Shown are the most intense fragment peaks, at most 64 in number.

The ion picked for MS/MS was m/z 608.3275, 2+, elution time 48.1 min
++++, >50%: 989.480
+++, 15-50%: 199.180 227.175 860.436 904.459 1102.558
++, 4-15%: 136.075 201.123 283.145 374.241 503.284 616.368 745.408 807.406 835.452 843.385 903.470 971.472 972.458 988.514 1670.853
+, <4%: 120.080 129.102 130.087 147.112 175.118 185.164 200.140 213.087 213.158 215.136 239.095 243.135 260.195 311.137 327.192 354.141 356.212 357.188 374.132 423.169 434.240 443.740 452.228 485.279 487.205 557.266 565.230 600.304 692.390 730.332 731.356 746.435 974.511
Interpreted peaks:
147.112 → y1 +K
260.195 → y2 +L
374.241 → y3 +N
503.284 → y4 +E
616.368 → y5 +I
745.408 → y6 +E
860.436 → y7 +D
989.480 → y8 +E
1102.558 → y9 +L
227.175 → b2 +LL
356.212 → b3 +E
129.102 → y1-H2O
130.087 → y1-NH3
485.279 → y4-H2O
971.472 → y8-H2O
972.458 → y8-NH3
199.180 → a2
243.135 → int. LE
487.205 → int. LEDE
Sequence: LLEDEIENLK
Certainty: high, 99%
Chemical formula: C53H90N12O20
Theoretical neutral mass: 1214.6394 Da
Precursor mass error: +0.8 ppm
Order not shown by the fragments: none

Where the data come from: The sample was prepared from Drosophila melanogaster. Experimental condition: strain: S2 cells; material: nuclear extract; extract: immunoprecipitation eluate. The peptides come from proteins digested with trypsin. Instrument for these spectra: Orbitrap Fusion Lumos.